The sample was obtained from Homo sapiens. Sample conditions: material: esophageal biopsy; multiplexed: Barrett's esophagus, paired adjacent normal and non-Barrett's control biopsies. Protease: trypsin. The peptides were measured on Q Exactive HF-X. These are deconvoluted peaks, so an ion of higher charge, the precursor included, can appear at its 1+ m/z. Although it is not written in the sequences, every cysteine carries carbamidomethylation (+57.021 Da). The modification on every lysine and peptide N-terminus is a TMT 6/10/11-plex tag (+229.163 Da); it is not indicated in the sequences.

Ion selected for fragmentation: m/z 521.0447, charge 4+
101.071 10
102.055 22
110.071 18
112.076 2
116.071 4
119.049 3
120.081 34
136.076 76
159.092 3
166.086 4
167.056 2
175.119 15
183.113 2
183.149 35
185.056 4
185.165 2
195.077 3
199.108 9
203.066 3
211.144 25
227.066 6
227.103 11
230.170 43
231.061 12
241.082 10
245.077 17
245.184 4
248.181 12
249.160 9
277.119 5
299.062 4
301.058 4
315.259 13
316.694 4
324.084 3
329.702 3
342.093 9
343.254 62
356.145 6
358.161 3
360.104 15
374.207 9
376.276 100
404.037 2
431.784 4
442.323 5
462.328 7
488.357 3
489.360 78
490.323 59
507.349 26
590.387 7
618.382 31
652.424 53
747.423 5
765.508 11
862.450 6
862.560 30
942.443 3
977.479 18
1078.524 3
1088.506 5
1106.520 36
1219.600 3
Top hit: LFQEDDEIPLYLK, 0.99
Modified residues: only the fixed ones
Molecular formula: C92[13C]8H155N17[15N]2O28
Backbone bonds with an ion: 12 of 12
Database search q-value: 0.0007
Protein: Cytochrome c oxidase subunit 7A2, mitochondrial (COX7A2, P14406)
Order not fixed by the main ion series: none
Assignments: 376.276 [y1], 489.360 [y2], 245.184 [y2(2+)], 652.424 [y3], 765.508 [y4], 862.560 [y5], 431.784 [y5(2+)], 343.254 [b1], 490.323 [b2], 618.382 [b3], 747.423 [b4], 862.450 [b5], 977.479 [b6], 1106.520 [b7], 1219.600 [b8], 1088.506 [b7-H2O], 315.259 [a1], 462.328 [a2], 590.387 [a3], 1078.524 [a7], 183.149 [int. IP-CO], 203.066 [int. DD-CO], 211.144 [int. IP], 227.066 [int. ED-H2O], 231.061 [int. DD], 245.077 [int. ED], 342.093 [int. EDD-H2O], 358.161 [int. DEI], 360.104 [int. EDD], 374.207 [int. PLY], 101.071 [imm Q], 102.055 [imm E], 120.081 [imm F], 136.076 [imm Y], 230.170 [cleaved tag]